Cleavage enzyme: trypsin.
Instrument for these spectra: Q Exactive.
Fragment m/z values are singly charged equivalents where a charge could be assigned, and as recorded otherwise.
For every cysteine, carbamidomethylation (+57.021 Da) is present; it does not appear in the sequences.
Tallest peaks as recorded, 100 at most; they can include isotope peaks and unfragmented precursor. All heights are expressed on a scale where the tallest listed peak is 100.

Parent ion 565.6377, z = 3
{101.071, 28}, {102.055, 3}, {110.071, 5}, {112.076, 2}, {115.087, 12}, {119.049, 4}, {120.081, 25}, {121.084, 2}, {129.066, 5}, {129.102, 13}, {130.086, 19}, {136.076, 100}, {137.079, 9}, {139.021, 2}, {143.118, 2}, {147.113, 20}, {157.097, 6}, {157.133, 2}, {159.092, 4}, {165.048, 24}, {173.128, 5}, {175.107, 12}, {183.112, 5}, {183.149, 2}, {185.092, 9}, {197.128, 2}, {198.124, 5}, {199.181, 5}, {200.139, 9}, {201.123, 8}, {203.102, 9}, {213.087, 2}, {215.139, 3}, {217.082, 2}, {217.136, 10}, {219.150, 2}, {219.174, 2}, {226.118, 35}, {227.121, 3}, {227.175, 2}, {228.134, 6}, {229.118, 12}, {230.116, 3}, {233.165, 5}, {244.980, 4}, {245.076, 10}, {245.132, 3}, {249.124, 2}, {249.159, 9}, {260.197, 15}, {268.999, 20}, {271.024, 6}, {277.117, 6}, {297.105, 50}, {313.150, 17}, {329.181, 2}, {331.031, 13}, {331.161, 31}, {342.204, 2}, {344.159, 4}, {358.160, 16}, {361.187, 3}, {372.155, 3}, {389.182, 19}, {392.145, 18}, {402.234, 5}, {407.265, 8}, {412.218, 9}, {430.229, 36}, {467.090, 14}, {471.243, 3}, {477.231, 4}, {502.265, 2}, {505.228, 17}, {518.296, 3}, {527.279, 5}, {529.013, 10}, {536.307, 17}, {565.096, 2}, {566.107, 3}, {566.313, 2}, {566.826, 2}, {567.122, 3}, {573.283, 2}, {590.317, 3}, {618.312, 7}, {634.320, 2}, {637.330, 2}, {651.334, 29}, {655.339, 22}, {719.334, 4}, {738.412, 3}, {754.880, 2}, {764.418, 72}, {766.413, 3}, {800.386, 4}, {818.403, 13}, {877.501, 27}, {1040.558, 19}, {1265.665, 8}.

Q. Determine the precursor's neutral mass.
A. 1693.891 Da, obtained as 3 × (m/z − 1.00728).

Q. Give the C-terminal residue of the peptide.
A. K, lysine.

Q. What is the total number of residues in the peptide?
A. Number of residues: 14.

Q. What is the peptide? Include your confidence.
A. TTQVPQYILDEFIK (confidence 0.99)

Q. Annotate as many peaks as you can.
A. 147.113 [y1]; 260.197 [y2]; 407.265 [y3]; 536.307 [y4]; 651.334 [y5]; 764.418 [y6]; 877.501 [y7]; 1040.558 [y8]; 1265.665 [y10]; 203.102 [b2]; 331.161 [b3]; 430.229 [b4]; 527.279 [b5]; 655.339 [b6]; 818.403 [b7]; 129.102 [y1-H2O]; 130.086 [y1-NH3]; 518.296 [y4-H2O]; 185.092 [b2-H2O]; 313.150 [b3-H2O]; 412.218 [b4-H2O]; 637.330 [b6-H2O]; 800.386 [b7-H2O]; 175.107 [a2]; 402.234 [a4]; 197.128 [int(VP)]; 198.124 [int(PQ-CO)]; 199.181 [int(IL-CO)]; 200.139 [int(QV-CO)]; 201.123 [int(LD-CO)]; 217.082 [int(DE-CO)]; 226.118 [int(PQ)]; 227.175 [int(IL)]; 228.134 [int(QV)]; 229.118 [int(LD)]; 245.076 [int(DE)]; 249.124 [int(EF-CO)]; 277.117 [int(EF)]; 329.181 [int(TQV)]; 342.204 [int(ILD)]; 358.160 [int(LDE)]; 389.182 [int(PQY)]; 392.145 [int(DEF)]; 471.243 [int(ILDE)]; 502.265 [int(PQYI)]; 505.228 [int(LDEF)]; 101.071 [imm. Q]; 102.055 [imm. E]; 120.081 [imm. F]; 136.076 [imm. Y]; 121.084 [imm. F iso1]; 137.079 [imm. Y iso1]; 227.121 [int(PQ) iso1]

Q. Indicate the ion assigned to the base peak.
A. The signal at m/z 136.076 is annotated imm. Y: the immonium ion of tyrosine.

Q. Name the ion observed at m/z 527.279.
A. Assignment for m/z 527.279: b5, i.e. the first 5 residues (TTQVP), charge 1+.

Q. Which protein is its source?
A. RNA helicase (dhx9, A0A8M1P3F9), residues 425 to 438.

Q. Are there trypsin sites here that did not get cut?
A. It has none.